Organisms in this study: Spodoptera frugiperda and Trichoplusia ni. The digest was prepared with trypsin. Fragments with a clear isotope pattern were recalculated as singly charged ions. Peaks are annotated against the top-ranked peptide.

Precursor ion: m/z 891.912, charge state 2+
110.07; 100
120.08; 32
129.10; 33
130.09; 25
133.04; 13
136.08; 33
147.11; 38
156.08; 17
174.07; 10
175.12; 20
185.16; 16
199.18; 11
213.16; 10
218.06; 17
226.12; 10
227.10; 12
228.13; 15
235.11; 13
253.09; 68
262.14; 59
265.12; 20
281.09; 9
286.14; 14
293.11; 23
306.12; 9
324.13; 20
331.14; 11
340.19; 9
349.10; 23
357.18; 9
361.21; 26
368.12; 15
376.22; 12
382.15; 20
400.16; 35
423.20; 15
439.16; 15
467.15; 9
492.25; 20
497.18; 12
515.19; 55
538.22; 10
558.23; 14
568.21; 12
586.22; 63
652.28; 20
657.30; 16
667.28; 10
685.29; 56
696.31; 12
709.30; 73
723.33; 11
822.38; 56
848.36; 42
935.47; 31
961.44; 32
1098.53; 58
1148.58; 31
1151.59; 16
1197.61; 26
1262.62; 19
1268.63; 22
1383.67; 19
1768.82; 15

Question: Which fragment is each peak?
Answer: 147.11 (y1 +K); 262.14 (y2 +D); 361.21 (y3 +V); 492.25 (y4 +M); 652.28 (y5 +C(+57.02)); 709.30 (y6 +G); 822.38 (y7 +I); 935.47 (y8 +I); 1098.53 (y9 +Y); 1197.61 (y10 +V); 1268.63 (y11 +A); 1383.67 (y12 +D); 400.16 (b3 +FDH); 515.19 (b4 +D); 586.22 (b5 +A); 685.29 (b6 +V); 848.36 (b7 +Y); 961.44 (b8 +I); 129.10 (y1-H2O); 130.09 (y1-NH3); 382.15 (b3-H2O); 497.18 (b4-H2O); 568.21 (b5-H2O); 667.28 (b6-H2O); 235.11 (a2); 558.23 (a5); 657.30 (a6); 218.06 (int. GC(+57.02)); 253.09 (int. DH); 286.14 (int. DAV); 324.13 (int. HDA); 331.14 (int. IGC(+57.02)); 349.10 (int. GC(+57.02)M); 368.12 (int. DHD); 376.22 (int. VYI); 423.20 (int. HDAV); 439.16 (int. DHDA); 110.07 (Imm-H); 120.08 (Imm-F); 133.04 (Imm-C(cam)); 136.08 (Imm-Y)

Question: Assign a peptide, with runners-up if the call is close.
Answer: FDHDAVYIIGC(+57.02)MVDK [99%]

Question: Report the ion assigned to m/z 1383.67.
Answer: m/z 1383.67 corresponds to y12, i.e. the last 12 residues (DAVYIIGCMVDK), charge 1+.

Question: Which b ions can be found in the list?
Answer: b3, b4, b5, b6, b7 and b8.